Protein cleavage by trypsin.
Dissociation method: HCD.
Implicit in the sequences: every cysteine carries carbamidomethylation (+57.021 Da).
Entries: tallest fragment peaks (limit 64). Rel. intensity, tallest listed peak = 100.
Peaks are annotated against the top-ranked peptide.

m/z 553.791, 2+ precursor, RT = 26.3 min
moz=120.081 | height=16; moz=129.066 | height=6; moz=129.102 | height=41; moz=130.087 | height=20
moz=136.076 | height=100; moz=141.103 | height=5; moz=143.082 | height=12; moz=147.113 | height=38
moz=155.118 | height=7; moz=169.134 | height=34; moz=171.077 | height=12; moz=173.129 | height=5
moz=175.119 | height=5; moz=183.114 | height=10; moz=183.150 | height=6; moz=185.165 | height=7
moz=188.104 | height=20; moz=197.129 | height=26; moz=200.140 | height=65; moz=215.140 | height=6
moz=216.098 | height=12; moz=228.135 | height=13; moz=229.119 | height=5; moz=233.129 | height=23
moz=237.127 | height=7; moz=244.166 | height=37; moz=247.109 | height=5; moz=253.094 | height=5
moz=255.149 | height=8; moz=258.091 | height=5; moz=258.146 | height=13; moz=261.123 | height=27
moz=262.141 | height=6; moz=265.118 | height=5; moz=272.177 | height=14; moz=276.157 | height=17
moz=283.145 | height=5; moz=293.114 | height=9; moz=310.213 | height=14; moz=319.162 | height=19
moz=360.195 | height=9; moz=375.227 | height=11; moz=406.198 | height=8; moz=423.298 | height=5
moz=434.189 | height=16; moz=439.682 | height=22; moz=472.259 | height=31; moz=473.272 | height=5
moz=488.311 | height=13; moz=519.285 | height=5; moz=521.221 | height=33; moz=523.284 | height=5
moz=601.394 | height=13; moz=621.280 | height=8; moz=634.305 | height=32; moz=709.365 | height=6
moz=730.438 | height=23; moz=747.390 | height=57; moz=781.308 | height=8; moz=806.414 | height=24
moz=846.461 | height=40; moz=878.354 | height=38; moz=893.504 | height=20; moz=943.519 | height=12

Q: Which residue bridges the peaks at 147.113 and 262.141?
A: Gap of 115.028 observed, consistent with residue mass 115.027 for aspartate (D).

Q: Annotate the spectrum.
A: y1-H2O (129.102) | y1-NH3 (130.087) | Y immonium (136.076) | y1 (147.113) | int(PV-CO) (169.134) | int(PV) (197.129) | a2 (233.129) | b2 (261.123) | y2 (262.141) | int(PVL) (310.213) | y3 (319.162) | b3 (360.195) | int(PVLL) (423.298) | y4 (434.189) | y9^2 (472.259) | b4 (473.272) | y5 (521.221) | y6 (634.305) | y7 (747.390) | y8 (846.461) | y9 (943.519)

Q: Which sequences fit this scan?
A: YPVLLSN[+0.9840]GDK
How sure: near certain
Lower-ranked matches: n/a

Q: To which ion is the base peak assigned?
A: m/z 136.076 represents Y immonium, namely the immonium ion of tyrosine.

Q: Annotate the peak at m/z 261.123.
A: That peak, m/z 261.123, is b2: the first 2 residues (YP), charge 1+.

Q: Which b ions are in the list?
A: b2, b3 and b4.

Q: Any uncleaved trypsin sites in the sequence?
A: Missed sites: 0.